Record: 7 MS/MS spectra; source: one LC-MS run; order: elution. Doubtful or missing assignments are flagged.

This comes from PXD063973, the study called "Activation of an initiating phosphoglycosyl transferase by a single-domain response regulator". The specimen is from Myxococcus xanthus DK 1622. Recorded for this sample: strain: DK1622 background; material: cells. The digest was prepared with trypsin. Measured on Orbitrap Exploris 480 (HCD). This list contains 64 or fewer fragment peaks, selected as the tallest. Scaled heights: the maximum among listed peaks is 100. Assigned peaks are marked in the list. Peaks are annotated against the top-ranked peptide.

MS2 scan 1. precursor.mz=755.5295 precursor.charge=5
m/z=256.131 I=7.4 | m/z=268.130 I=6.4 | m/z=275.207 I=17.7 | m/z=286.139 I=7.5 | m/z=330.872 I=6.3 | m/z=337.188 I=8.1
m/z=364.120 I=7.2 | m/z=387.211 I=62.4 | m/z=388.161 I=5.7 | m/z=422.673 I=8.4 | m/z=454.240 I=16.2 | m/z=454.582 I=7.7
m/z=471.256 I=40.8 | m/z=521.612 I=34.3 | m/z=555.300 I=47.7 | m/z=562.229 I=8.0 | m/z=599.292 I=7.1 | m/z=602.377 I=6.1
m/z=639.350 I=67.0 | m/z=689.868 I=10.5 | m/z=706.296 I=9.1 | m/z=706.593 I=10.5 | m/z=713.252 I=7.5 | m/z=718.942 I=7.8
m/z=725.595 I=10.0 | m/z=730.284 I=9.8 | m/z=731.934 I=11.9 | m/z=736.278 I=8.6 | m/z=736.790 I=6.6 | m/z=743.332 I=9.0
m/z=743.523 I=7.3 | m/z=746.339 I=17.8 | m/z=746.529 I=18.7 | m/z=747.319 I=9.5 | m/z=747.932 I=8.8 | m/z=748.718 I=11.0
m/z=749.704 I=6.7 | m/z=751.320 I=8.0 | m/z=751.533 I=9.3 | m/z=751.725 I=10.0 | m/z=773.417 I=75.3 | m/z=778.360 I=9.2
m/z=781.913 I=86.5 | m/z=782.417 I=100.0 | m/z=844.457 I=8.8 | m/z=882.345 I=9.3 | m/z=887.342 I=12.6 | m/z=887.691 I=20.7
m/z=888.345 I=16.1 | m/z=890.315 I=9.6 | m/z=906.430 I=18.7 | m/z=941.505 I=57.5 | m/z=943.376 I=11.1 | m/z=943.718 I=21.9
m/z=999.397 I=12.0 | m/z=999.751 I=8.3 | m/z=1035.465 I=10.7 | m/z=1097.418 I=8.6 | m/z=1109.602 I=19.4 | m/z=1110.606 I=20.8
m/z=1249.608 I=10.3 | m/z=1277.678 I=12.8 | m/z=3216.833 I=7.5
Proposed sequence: no reliable match

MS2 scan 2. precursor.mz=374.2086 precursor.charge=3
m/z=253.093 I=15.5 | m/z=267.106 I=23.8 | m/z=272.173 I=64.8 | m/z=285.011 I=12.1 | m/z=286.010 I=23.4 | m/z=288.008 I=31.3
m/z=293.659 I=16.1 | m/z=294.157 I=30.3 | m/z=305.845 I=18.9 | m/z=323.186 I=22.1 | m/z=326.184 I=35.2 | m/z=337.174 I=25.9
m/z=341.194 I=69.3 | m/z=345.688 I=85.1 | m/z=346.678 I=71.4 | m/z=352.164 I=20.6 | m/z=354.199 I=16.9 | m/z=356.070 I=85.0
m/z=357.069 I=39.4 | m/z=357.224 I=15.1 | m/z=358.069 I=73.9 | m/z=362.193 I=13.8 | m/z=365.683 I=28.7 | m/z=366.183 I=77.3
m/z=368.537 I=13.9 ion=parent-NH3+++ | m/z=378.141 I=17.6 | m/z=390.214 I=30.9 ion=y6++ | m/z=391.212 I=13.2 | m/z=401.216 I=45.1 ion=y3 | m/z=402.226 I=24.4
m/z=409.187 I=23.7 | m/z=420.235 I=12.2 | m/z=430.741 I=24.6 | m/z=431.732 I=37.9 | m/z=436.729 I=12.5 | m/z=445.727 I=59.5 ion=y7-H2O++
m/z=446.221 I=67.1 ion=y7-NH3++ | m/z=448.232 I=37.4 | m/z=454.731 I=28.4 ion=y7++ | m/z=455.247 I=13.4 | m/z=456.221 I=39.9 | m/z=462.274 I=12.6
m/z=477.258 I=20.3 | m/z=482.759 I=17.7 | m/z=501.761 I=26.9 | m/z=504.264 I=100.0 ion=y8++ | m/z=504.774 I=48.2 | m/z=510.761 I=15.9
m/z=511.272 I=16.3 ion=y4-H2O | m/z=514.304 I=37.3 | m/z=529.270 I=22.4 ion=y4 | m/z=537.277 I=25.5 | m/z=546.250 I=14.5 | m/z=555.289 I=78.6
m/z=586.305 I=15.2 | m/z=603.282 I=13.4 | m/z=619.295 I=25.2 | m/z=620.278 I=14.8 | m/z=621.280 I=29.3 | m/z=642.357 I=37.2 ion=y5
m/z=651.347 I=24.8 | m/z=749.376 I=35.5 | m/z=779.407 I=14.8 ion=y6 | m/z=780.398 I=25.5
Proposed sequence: LVEHLQPER
Confidence: 60%
Runners-up: LVQEHLEPR (30%)
More than one sequence is compatible with the scan.

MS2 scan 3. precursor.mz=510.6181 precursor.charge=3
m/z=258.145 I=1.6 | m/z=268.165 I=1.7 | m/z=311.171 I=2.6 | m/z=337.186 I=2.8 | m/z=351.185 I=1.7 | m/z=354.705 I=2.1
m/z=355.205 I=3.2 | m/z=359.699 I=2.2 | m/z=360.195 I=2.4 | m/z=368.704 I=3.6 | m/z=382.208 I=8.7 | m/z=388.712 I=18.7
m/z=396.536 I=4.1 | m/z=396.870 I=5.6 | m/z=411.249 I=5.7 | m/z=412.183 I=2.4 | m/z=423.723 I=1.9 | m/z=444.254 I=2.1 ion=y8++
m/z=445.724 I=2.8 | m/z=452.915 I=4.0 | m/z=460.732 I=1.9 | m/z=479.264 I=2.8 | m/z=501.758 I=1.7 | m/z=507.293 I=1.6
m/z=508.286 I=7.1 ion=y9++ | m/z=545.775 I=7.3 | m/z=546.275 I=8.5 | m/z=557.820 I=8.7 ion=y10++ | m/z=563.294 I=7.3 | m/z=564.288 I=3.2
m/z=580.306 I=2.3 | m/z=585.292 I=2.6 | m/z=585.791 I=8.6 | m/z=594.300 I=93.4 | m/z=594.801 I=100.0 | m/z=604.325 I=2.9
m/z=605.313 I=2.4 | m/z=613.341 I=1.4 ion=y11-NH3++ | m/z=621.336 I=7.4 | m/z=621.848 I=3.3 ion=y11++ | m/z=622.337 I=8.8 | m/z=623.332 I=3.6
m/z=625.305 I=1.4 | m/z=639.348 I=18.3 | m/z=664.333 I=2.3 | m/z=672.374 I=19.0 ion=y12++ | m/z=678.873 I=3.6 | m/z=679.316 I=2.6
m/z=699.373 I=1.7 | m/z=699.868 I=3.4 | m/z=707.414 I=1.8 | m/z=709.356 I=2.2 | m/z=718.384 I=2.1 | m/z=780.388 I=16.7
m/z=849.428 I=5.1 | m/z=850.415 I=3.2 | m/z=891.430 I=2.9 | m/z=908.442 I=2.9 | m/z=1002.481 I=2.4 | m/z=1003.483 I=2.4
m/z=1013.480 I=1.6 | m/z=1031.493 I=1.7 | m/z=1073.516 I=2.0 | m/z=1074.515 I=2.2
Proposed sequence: SVTQVQGGELSLRR
Confidence: 90%
Probably mixed in: IQAEYLER (2+), giving y4 580.306, y5 709.356, y6 780.388, y7 908.442

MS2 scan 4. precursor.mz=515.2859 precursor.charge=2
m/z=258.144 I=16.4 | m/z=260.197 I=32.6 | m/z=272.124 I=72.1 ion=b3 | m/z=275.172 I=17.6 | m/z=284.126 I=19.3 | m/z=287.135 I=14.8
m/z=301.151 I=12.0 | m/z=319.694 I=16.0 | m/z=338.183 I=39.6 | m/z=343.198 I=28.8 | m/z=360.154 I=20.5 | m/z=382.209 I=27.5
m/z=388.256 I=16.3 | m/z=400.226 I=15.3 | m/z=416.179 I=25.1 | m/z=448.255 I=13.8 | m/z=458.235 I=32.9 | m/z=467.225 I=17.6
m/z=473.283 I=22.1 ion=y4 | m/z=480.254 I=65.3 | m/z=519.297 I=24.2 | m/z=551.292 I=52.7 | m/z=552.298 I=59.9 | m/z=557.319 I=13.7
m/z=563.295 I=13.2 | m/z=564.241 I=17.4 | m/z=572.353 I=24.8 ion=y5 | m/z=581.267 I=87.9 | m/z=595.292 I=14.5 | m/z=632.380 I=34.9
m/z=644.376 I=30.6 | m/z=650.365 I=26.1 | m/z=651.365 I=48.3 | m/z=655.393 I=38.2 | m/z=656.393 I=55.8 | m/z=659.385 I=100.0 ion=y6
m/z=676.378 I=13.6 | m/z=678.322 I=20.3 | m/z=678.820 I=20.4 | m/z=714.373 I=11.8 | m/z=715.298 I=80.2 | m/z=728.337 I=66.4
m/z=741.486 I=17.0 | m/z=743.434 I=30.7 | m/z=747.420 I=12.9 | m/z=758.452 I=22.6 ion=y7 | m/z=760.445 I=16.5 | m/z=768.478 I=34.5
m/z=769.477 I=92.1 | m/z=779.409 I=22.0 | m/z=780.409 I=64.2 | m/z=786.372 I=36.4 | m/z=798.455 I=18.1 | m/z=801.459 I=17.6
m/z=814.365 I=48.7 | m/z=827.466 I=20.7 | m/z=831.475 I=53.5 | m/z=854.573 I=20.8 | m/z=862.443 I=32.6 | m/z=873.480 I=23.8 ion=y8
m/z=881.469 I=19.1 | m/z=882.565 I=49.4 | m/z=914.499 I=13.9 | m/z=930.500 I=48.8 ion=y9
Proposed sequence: VGDVSVQIGR
Confidence: 90%
Probably mixed in: DAERENVFNEYR (3+), giving y2 338.183, y3 467.225, y4 581.267, b6 715.298, y5 728.337, b7 814.365

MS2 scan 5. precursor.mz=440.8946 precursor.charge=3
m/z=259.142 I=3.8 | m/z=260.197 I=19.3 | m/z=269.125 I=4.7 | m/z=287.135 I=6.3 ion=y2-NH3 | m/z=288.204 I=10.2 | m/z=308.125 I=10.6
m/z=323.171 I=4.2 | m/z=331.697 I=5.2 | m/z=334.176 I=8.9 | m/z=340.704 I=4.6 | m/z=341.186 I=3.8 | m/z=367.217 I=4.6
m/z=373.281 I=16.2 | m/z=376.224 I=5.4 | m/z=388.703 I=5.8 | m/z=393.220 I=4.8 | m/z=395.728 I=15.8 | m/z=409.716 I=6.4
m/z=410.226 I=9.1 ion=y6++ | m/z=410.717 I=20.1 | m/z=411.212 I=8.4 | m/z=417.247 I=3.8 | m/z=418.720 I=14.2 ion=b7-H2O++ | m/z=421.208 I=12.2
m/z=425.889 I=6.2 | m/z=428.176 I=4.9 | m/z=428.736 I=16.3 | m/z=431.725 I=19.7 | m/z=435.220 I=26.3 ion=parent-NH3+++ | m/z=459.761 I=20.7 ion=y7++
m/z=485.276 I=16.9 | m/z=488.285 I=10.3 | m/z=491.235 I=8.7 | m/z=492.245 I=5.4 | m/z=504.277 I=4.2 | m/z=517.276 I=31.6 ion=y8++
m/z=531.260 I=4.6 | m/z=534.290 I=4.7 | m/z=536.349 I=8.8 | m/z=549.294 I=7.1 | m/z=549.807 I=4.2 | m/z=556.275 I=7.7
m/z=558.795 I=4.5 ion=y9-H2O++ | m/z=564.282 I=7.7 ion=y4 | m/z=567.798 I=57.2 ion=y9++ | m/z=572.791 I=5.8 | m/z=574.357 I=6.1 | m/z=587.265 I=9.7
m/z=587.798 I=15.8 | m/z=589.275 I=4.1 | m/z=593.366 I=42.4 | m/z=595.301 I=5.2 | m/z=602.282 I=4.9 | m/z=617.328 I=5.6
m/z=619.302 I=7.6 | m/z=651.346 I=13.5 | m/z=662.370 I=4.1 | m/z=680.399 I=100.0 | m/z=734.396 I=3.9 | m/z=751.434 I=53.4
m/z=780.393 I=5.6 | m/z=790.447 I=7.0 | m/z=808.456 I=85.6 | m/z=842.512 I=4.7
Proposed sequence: WTDVVRPYER
Confidence: 90%
Probably mixed in: AGASGYLLK (2+), giving y2 260.197, y3 373.281, y5 593.366, y6 680.399, y7 751.434, y8 808.456

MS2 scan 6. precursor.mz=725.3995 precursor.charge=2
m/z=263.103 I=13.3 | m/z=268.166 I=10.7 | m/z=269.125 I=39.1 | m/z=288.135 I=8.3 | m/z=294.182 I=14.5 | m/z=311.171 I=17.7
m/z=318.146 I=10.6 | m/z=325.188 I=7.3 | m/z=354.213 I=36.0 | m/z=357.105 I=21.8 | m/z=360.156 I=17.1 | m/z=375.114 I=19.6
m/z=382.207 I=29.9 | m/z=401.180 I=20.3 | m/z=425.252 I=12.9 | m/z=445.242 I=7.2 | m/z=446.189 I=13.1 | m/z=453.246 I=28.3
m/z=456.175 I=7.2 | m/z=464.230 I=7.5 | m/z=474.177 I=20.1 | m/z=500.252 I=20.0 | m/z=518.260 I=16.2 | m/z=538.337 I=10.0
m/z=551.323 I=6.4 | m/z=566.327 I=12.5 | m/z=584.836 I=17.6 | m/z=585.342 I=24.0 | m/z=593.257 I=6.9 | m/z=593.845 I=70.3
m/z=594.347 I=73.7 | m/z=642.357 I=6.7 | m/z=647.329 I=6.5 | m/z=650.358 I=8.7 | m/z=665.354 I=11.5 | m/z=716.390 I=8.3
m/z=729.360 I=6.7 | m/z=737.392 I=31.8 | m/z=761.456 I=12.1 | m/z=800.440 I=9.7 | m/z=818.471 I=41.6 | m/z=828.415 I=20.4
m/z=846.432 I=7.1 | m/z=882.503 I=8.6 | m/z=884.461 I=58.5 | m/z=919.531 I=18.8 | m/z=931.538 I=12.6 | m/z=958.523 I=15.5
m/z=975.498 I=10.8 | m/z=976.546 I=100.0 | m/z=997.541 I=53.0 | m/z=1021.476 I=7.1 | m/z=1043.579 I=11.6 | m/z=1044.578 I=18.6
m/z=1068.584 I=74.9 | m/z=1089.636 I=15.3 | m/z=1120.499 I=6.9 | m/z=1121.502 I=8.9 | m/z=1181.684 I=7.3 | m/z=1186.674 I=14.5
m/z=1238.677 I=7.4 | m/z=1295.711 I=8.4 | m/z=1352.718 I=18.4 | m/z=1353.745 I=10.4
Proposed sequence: unassigned
Part of the spectrum fits: FDPIGTGPLGTVFK (2+), giving b2 263.103, y2 294.182, b3 360.156, y5 551.323, y7 761.456, y9 919.531, y10 976.546, y11 1089.636

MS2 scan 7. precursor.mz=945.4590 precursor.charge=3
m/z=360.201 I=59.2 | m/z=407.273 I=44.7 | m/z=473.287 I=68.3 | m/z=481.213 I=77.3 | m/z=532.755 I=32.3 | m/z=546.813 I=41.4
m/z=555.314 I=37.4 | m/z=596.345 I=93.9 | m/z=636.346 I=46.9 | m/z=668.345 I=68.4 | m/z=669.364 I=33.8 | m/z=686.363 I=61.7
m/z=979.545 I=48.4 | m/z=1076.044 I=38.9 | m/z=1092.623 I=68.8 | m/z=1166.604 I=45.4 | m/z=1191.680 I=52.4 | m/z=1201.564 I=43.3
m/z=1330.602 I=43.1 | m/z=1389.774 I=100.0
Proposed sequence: no confident match